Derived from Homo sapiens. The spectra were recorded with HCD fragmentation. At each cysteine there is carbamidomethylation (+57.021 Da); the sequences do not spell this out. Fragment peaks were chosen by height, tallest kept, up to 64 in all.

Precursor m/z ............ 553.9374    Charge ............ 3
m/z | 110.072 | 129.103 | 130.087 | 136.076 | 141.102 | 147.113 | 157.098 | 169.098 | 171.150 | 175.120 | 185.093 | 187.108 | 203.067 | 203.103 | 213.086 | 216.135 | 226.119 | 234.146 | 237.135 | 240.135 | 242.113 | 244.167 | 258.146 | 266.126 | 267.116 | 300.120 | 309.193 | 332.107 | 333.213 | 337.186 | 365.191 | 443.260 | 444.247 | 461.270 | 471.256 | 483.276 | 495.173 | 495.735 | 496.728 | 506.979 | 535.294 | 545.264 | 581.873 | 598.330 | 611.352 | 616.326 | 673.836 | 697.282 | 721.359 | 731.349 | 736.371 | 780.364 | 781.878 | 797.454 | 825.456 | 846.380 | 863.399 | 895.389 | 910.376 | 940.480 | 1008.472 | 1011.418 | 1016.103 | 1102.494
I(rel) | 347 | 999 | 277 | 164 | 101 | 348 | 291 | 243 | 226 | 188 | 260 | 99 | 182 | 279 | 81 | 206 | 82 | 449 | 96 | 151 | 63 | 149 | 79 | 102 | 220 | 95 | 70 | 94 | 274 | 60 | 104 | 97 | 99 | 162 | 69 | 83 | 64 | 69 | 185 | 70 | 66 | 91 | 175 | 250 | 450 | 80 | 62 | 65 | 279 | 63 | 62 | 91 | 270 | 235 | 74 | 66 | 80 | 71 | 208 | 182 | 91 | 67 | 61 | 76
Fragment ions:
mz,ion
110.072,immonium H
129.103,y1-H2O
130.087,y1-NH3
136.076,immonium Y
147.113,y1
157.098,a2
185.093,b2
216.135,y2-H2O
234.146,y2
300.120,b3
332.107,internal SDE
333.213,y3
365.191,internal NLH
443.260,y4-H2O
444.247,y4-NH3
461.270,y4
471.256,internal KDNL
495.173,internal SDEY
598.330,y5
616.326,y10^2
781.878,y13^2
825.456,y7
940.480,y8
Best match: PSDEYKDNLHQVSK [high]
Chemical formula: C71H110N20O26 | Monoisotopic mass: 1658.7900 Da | Bond coverage: 11 of 13 | Protein: mRNA turnover protein 4 homolog (MRTO4, Q9UKD2) | Residues: 81-94 | Species: Homo sapiens | Neutral mass: 1658.790 Da